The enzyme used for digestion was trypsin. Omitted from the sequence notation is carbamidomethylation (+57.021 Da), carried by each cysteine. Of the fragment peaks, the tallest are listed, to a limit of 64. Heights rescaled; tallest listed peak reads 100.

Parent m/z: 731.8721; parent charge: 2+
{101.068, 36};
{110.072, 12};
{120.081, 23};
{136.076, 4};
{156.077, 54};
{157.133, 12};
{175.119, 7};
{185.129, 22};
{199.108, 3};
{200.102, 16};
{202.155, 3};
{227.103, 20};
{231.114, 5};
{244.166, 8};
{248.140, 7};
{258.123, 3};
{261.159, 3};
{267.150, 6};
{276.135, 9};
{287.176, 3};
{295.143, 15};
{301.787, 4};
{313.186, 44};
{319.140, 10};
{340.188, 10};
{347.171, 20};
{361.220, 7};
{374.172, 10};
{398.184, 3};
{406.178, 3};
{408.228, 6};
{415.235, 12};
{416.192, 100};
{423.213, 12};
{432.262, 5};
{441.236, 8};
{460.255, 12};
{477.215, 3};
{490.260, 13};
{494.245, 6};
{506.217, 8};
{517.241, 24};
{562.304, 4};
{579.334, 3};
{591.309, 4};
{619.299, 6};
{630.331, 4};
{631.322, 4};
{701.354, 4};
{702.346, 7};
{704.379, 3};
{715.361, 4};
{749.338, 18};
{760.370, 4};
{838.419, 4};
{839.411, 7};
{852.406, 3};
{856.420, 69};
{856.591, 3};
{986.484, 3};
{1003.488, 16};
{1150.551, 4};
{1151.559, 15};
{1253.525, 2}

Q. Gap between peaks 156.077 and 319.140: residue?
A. Observed difference: 163.063. Matching residue: tyrosine (Y). Residue mass: 163.063.

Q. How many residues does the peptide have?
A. 12 residues in total.

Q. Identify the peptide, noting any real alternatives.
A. IAQFFPELTPYH [very high]

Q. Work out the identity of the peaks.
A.
110.07  imm(H)
120.08  imm(F)
136.08  imm(Y)
156.08  y1
157.13  a2
185.13  b2
199.11  int(TP)
200.10  int(AQ)
227.10  int(PE)
248.14  int(QF-28)
267.15  int(FF-28)
276.14  int(QF)
295.14  int(FF)
313.19  b3
319.14  y2
340.19  int(PEL)
347.17  int(AQF)
374.17  int(FPE)
398.18  y3-18
416.19  y3
432.26  a4
441.24  int(PELT)
460.26  b4
517.24  y4
630.33  y5
701.35  int(PELTPY)
704.38  b6
856.42  y7
1003.49  y8
1150.55  y9